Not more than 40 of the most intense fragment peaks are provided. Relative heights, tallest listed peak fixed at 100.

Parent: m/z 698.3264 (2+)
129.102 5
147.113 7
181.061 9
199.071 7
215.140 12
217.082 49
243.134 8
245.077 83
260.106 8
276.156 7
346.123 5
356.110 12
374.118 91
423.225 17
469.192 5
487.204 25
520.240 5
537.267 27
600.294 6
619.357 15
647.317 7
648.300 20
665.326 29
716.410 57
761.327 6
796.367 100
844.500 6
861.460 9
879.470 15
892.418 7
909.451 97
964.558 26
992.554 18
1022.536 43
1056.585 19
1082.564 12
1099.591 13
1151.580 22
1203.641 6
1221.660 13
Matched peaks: y1 (147.113); y2 (276.156); y3 (423.225); y4 (537.267); y5 (665.326); y6 (796.367); y7 (909.451); y8 (1022.536); y9 (1151.580); b2 (245.077); b3 (374.118); b4 (487.204); b5 (600.294); y1-H2O (129.102); y4-NH3 (520.240); y5-H2O (647.317); y5-NH3 (648.300); y7-NH3 (892.418); b3-H2O (356.110); b4-H2O (469.192); a2 (217.082); a3 (346.123); internal EL-CO (215.140); internal EL (243.134); internal MQ (260.106)
Proposed peptide: DEELLMQNFEK
Est. probability: 0.99
Calculated monoisotopic mass: 1394.6388 Da | Precursor mass error: -0.4 ppm | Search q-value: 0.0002 | Order taken from the database: D1-E2

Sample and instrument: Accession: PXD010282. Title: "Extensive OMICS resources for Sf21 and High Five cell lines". Organisms in this study: Spodoptera frugiperda and Trichoplusia ni. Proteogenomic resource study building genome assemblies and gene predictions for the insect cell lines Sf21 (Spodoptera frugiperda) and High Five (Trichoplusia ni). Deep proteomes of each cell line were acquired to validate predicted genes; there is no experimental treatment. The sample: strain: High Five; material: cells; extract: tryptic peptides, high pH reversed-phase prefractionated; method: MaxQuant Andromeda peak list, HCD FTMS. Protease: trypsin. The peak lists were processed by MaxQuant, which moves fragments of known charge to their 1+ m/z.